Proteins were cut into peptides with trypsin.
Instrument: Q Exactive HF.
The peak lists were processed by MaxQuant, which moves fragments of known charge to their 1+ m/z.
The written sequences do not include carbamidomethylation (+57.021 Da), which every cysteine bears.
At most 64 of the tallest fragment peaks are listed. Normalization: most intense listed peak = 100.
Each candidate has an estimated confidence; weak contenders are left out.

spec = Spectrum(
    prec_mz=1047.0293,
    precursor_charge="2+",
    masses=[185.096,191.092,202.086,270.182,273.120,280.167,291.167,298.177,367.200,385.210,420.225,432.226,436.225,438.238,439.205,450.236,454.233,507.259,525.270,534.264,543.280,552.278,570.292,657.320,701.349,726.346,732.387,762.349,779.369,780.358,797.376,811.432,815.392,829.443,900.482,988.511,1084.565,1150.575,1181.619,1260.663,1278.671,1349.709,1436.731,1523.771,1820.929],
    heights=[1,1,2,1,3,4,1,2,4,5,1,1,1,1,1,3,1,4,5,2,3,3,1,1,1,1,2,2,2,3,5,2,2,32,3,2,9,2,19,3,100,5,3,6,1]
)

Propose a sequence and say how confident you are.
1) NSAPSISSAPPPSAPPASSVSGK - very strong, 99%

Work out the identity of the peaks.
291.17: y3; 732.39: y8; 829.44: y9; 900.48: y10; 1084.57: y12; 1181.62: y13; 1278.67: y14; 1349.71: y15; 1436.73: y16; 1523.77: y17; 1820.93: y20; 273.12: b3; 570.29: b6; 657.32: b7; 815.39: b9; 811.43: y9-H2O; 1260.66: y14-H2O; 552.28: b6-H2O; 726.35: b8-H2O; 797.38: b9-H2O; 280.17: internal-PSI-H2O; 298.18: internal-PSI; 385.21: internal-PSIS; 450.24: internal-PPPSA; 543.28: internal-PSISSA

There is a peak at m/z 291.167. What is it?
m/z 291.167 corresponds to y3, i.e. the last 3 residues (SGK), charge 1+.

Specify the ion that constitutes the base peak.
The peak at m/z 1278.671 belongs to y14, i.e. the last 14 residues (PPPSAPPASSVSGK), charge 1+.